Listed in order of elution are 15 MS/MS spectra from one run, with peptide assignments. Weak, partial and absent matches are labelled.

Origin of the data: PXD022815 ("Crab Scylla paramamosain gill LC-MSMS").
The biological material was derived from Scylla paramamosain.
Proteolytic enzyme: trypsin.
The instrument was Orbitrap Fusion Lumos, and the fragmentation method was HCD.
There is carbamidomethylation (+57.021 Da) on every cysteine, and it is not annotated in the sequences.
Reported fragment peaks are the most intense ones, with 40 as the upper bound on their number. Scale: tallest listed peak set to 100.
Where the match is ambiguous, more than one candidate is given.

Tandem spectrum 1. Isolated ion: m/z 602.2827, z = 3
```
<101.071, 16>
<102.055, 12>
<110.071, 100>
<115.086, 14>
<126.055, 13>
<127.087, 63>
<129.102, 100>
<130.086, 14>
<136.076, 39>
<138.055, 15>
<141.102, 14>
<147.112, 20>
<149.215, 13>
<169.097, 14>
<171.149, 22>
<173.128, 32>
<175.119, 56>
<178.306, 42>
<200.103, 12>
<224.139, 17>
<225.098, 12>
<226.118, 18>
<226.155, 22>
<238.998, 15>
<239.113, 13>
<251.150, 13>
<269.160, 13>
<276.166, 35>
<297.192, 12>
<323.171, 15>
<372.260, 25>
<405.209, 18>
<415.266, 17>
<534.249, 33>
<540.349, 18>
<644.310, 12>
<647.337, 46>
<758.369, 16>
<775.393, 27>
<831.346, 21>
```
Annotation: immonium Q (101.071), immonium E (102.055), y1 (175.119), y2 (276.166), y3 (405.209), y4 (534.249), y5 (647.337), y6-NH3 (758.369), y6 (775.393), b8 (831.346)
Sequence: KADEESGNAQQLEETR
Assignment confidence: good
Error: +1.5 ppm

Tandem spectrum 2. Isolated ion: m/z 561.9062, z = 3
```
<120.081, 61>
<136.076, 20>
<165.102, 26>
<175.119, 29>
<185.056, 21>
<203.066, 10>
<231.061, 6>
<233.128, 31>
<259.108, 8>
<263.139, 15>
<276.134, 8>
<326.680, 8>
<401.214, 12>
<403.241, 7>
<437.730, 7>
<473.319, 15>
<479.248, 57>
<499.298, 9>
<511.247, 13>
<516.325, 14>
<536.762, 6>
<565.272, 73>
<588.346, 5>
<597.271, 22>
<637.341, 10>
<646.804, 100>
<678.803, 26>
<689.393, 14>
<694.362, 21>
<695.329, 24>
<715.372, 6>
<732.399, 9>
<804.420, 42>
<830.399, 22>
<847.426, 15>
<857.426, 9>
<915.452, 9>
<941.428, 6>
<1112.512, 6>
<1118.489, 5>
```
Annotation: immonium Y (136.076), y1 (175.119), a2 (203.066), b2 (231.061), y3 (401.214), y7++ (437.730), y8-CH4SO++ (479.248), y8++ (511.247), y10-CH4SO++ (565.272), y10++ (597.271), y5-NH3 (637.341), y11-CH4SO++ (646.804), y11++ (678.803), y6-NH3 (694.362), y7-NH3 (857.426)
Sequence: DDPYGDM[+15.9949]YGPRPER
Assignment confidence: firm
Error: -1.6 ppm

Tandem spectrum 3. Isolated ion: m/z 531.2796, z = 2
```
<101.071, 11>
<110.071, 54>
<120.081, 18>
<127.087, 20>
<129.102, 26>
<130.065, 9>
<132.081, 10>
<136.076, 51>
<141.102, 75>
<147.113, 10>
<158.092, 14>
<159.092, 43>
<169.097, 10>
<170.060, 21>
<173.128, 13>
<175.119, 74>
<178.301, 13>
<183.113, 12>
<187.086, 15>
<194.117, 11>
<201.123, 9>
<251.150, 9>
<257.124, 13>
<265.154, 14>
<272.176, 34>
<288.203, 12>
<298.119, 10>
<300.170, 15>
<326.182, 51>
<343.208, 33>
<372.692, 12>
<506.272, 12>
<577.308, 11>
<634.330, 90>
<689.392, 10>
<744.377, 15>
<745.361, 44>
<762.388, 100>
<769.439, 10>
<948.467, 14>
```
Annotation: immonium Q (101.071), immonium Y (136.076), int(PA-CO) (141.102), y1-NH3 (158.092), immonium W (159.092), int(PA) (169.097), y1 (175.119), int(QGA) (257.124), a2 (272.176), b2 (300.170), y3-NH3 (326.182), y3 (343.208), y4 (506.272), y5 (577.308), y6 (634.330), y7-NH3 (745.361), y7 (762.388), y8 (948.467)
Sequence: IWQGAYPAR
Assignment confidence: firm
Error: -0.7 ppm

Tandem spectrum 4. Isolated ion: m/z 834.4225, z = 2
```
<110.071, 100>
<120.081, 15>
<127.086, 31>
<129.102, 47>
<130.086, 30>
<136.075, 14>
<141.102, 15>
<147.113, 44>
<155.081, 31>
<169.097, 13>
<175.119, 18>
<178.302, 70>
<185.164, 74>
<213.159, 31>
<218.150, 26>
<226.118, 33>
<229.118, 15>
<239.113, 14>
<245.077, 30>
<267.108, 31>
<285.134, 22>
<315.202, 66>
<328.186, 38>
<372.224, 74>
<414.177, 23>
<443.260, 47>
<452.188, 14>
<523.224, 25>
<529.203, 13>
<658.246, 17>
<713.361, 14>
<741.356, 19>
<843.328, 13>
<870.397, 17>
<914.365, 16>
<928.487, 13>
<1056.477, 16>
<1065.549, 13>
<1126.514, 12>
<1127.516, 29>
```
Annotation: immonium H (110.071), immonium F (120.081), int(GP-CO) (127.086), y1-H2O (129.102), y1-NH3 (130.086), int(PA-CO) (141.102), y1 (147.113), int(GP) (155.081), int(PA) (169.097), a2 (185.164), b2 (213.159), y2 (218.150), int(AGP) (226.118), int(ID) (229.118), int(HE-CO) (239.113), int(DE) (245.077), int(HE) (267.108), int(FH) (285.134), y3 (315.202), b3 (328.186), y4 (372.224), int(EFH) (414.177), y5 (443.260), int(HEAN) (452.188), int(DEFH) (529.203), a6 (713.361), b6 (741.356), b7 (870.397), b10 (1126.514)
Sequence: VIDEFHEANAVAGPAK
Assignment confidence: firm
Error: -0.6 ppm

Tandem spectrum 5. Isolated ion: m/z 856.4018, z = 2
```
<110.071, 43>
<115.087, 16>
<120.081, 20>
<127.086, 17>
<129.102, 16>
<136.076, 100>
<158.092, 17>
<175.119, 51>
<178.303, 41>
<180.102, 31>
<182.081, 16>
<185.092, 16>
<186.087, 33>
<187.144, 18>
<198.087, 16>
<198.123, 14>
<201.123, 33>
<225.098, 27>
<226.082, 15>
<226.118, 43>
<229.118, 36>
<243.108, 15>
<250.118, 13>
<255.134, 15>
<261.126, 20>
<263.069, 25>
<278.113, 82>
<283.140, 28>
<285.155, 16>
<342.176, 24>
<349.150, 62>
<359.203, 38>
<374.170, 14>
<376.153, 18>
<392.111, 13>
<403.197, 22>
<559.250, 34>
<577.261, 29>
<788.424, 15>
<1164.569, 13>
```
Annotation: immonium Y (136.076), y1-NH3 (158.092), y1 (175.119), b2-H2O (225.098), b2-NH3 (226.082), b2 (243.108), y3-NH3 (342.176), y3 (359.203), y8 (788.424)
Sequence: QNLEM[+15.9949]YESATGIPSR
Assignment confidence: good
Error: +0.4 ppm

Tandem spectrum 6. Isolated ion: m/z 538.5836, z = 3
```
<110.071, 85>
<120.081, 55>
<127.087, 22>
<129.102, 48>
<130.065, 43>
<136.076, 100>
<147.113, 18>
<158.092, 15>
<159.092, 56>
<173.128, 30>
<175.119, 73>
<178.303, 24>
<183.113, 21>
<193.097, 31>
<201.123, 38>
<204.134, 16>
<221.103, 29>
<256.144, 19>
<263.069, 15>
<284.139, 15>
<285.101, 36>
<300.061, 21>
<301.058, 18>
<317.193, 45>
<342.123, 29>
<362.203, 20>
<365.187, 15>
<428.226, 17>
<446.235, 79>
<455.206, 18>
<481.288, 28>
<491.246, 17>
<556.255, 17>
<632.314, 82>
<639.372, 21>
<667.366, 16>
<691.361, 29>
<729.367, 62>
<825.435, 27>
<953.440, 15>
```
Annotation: immonium H (110.071), y1-NH3 (158.092), immonium W (159.092), int(TV-CO) (173.128), y1 (175.119), int(TV-H2O) (183.113), int(TV) (201.123), b2-CH4SO (221.103), int(PW-CO) (256.144), int(PW) (284.139), b2 (285.101), y3 (317.193), b3 (342.123), y6++ (365.187), y4-H2O (428.226), y4 (446.235), b4 (455.206), b5 (556.255), y5 (632.314), y6 (729.367)
Sequence: M[+15.9949]HGLTVDDPWEAAR
Assignment confidence: firm
Error: -0.9 ppm
Likely co-fragmented peptide: RLGPGWTGVSIESAGK [z=3] - y1 (147.113), y2 (204.134), y4 (362.203), b5 (481.288), y5 (491.246), b6 (667.366), y7 (691.361), b8 (825.435)

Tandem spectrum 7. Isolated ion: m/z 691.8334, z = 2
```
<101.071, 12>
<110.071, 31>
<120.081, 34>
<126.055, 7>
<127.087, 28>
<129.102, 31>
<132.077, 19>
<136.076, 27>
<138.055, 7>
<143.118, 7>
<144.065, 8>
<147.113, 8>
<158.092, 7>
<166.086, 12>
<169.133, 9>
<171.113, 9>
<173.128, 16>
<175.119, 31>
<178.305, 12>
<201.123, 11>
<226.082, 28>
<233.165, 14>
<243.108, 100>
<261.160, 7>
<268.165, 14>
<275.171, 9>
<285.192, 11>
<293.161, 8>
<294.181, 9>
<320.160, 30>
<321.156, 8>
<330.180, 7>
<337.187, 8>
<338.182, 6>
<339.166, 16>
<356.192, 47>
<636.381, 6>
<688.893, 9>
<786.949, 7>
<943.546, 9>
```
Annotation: immonium F (120.081), y1-H2O (129.102), y1 (147.113), y2-NH3 (201.123), a2 (233.165), b2 (261.160), y3 (275.171), b3-H2O (330.180)
Sequence: IFSLM[+15.9949]AAGDADGAK
Assignment confidence: tentative

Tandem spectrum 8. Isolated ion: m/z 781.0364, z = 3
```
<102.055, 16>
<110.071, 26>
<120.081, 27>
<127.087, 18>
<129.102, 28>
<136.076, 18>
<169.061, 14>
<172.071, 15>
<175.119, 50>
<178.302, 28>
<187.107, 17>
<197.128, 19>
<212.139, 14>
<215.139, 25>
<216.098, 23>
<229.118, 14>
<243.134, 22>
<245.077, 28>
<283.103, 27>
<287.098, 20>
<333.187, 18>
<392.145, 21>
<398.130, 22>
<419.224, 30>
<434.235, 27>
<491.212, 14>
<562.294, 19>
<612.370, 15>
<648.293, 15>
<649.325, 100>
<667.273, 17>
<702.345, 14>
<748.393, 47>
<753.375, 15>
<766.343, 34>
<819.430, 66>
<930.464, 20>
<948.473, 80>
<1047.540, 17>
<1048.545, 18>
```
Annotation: immonium E (102.055), immonium F (120.081), int(GN) (172.071), y1 (175.119), int(VS) (187.107), b2-CH4SO (212.139), int(IE-CO) (215.139), int(SQ) (216.098), int(VE) (229.118), int(IE) (243.134), int(DE) (245.077), int(GND) (287.098), y3 (333.187), int(DEF) (392.145), y4 (434.235), int(DEFV) (491.212), y5 (562.294), y6 (649.325), b5 (667.273), b6-CH4SO (702.345), y7 (748.393), b6 (766.343), y8 (819.430), y9-H2O (930.464), y9 (948.473), y10 (1047.540), y10 M+1 (1048.545)
Sequence: M[+15.9949]KDEFVIEGNDVEAVSQTSAR
Assignment confidence: firm
Error: -1.3 ppm

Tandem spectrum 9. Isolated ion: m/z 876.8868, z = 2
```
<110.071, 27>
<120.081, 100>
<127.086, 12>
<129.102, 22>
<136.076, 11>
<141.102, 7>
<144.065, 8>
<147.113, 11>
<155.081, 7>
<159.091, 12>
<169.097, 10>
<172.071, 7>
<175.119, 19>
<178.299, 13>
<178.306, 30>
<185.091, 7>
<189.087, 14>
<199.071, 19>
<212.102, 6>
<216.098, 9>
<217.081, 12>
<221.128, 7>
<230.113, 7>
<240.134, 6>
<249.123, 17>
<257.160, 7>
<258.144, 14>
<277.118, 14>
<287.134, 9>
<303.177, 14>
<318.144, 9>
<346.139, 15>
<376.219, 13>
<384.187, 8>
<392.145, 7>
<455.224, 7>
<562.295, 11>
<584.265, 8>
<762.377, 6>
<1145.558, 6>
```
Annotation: immonium F (120.081), y1-H2O (129.102), int(PA-CO) (141.102), y1 (147.113), immonium W (159.091), int(PA) (169.097), a2 (189.087), b2-H2O (199.071), int(TQ-H2O) (212.102), int(SQ) (216.098), b2 (217.081), int(TF-CO) (221.128), int(TQ) (230.113), int(TF) (249.123), y2-H2O (257.160), y2-NH3 (258.144), int(FE) (277.118), int(ASQ) (287.134), b3-H2O (346.139), y3 (376.219), int(PASQ) (384.187), int(FED) (392.145), int(PASQA) (455.224), y4 (562.295), int(PASQAE) (584.265), y6 (762.377), y10 (1145.558)
Sequence: DTFEDPASQAEWTQK
Assignment confidence: good
Error: -2.7 ppm

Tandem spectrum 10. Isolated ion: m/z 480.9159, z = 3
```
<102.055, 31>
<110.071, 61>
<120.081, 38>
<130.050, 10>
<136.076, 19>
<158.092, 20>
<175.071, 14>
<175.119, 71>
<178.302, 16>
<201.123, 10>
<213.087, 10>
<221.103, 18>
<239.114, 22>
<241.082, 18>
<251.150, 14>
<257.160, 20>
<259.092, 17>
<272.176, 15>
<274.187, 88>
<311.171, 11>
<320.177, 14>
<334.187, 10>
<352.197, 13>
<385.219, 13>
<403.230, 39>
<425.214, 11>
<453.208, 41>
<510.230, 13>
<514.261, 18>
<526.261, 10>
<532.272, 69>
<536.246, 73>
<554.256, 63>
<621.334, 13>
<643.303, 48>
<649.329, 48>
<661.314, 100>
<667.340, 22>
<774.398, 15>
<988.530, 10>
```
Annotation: immonium E (102.055), immonium H (110.071), y1-NH3 (158.092), a2 (175.071), y1 (175.119), int(SI) (201.123), int(HT-H2O) (221.103), int(HT) (239.114), int(EE-H2O) (241.082), int(IH) (251.150), y2-NH3 (257.160), int(EE) (259.092), y2 (274.187), int(IHT-H2O) (334.187), int(IHT) (352.197), y3-H2O (385.219), y3 (403.230), a4 (425.214), b4 (453.208), y4-H2O (514.261), a5 (526.261), y4 (532.272), b5-H2O (536.246), b5 (554.256), y5-H2O (643.303), b6-H2O (649.329), y5 (661.314), b6 (667.340), y6 (774.398), y8 (988.530)
Sequence: DSIHTLIEEEVR
Assignment confidence: firm
Error: +0.2 ppm

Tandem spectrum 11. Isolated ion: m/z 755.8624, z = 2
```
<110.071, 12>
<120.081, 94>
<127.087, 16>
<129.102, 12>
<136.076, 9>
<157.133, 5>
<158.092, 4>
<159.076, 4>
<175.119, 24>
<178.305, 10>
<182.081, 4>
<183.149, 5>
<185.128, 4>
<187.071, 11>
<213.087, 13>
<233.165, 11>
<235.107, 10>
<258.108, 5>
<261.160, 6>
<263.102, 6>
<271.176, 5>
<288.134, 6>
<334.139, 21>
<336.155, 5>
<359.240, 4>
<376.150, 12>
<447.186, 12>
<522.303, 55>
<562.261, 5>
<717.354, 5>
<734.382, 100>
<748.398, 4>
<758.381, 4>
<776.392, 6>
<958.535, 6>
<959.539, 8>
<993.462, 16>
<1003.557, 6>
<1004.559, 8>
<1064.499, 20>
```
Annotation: immonium F (120.081), immonium Y (136.076), int(LA-CO) (157.133), y1-NH3 (158.092), a2 (159.076), y1 (175.119), int(LA) (185.128), b2 (187.071), int(DP) (213.087), int(FL-CO) (233.165), int(YA) (235.107), int(FL) (261.160), int(DF) (263.102), y2-NH3 (271.176), b3 (334.139), y3 (359.240), int(PDY) (376.150), int(PDYA) (447.186), y4 (522.303), y6-NH3 (717.354), y6 (734.382), y9 (993.462), y10 (1064.499)
Sequence: ADFLAGSDPDYAIR
Assignment confidence: firm
Error: +0.2 ppm

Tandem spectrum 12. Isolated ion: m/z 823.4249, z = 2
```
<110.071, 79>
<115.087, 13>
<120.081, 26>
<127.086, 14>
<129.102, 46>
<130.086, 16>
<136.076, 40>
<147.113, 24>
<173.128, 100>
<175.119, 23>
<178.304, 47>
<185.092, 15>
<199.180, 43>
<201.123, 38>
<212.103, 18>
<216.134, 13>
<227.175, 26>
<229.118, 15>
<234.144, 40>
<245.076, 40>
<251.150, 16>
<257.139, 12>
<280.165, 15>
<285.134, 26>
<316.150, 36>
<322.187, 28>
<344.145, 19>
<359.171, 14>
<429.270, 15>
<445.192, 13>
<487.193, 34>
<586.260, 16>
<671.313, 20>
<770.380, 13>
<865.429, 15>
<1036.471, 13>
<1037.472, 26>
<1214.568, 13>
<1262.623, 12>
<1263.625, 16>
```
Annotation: immonium H (110.071), immonium F (120.081), y1-H2O (129.102), y1-NH3 (130.086), y1 (147.113), a2 (173.128), b2 (201.123), y2-H2O (216.134), y2 (234.144), b3 (316.150), int(ALH) (322.187), int(DEV) (344.145), b4 (445.192), int(HFSD) (487.193), b11 (1214.568)
Sequence: SIDEVALHFSDVVSK
Assignment confidence: firm
Error: -0.4 ppm

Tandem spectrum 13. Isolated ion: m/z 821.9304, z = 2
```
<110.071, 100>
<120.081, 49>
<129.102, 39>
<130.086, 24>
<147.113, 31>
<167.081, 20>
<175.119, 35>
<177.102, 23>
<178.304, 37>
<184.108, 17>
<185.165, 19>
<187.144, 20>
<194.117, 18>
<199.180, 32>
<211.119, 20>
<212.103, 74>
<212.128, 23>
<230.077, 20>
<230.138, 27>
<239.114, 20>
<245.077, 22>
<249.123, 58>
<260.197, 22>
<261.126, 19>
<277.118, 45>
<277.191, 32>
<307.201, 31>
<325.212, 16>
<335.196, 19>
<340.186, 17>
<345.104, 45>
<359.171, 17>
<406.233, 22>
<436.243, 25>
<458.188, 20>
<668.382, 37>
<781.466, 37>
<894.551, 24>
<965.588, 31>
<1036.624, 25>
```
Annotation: immonium H (110.071), immonium F (120.081), y1 (175.119), a2 (177.102), y6 (668.382), y7 (781.466), y8 (894.551), y9 (965.588), y10 (1036.624)
Sequence: GFGTDEAAIIGVLSHR
Assignment confidence: good
Error: -0.7 ppm

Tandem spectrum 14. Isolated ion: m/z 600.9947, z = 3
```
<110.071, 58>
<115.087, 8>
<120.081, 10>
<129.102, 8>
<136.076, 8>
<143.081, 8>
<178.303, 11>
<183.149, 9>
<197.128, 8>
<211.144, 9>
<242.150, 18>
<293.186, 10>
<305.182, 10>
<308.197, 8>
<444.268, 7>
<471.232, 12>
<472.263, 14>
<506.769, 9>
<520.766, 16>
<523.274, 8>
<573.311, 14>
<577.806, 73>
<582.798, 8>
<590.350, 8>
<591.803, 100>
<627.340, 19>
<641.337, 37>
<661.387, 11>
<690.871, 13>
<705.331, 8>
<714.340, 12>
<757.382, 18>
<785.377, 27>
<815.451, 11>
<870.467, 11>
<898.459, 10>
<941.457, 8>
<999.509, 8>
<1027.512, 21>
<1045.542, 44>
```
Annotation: y1-H2O (129.102), y3 (305.182), y6 (590.350), y7 (661.387), b6 (714.340), a7 (757.382), b7 (785.377), a8 (870.467), b8 (898.459), a9 (999.509), b9 (1027.512)
Sequence: ERLEEGALELAATIASK
Assignment confidence: good
Error: -0.3 ppm

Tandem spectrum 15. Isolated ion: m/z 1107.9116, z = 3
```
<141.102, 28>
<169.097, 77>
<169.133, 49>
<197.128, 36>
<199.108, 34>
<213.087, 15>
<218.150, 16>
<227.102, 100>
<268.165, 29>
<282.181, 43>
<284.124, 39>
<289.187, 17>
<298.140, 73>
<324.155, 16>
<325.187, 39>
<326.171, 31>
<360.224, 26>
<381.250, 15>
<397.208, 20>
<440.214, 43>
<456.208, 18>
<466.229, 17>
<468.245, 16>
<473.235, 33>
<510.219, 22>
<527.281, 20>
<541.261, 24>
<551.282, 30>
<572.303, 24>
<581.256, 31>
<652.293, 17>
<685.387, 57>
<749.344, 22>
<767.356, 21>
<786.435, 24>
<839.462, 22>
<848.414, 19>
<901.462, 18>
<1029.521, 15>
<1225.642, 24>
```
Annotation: b2-H2O (169.097), y2 (218.150), int(PVA) (268.165), int(PAL) (282.181), int(APD) (284.124), y3 (289.187), int(APE) (298.140), int(PEP) (324.155), int(NLP) (325.187), int(EPV) (326.171), y4 (360.224), int(LPVA) (381.250), int(VAPE) (397.208), int(PVQD) (440.214), int(PEAPA) (466.229), int(PEVAA) (468.245), int(PDAPE) (510.219), int(PVQDT) (541.261), int(PEPVQ) (551.282), b6 (572.303), int(PDAPEA) (581.256), y7 (685.387), y8 (786.435), b9 (839.462), y9 (901.462), y10 (1029.521), y12 (1225.642)
Sequence: VSGTNLPVAPDAPEAPALVAPEPVQDTPEVAAAK
Assignment confidence: good
Error: -0.3 ppm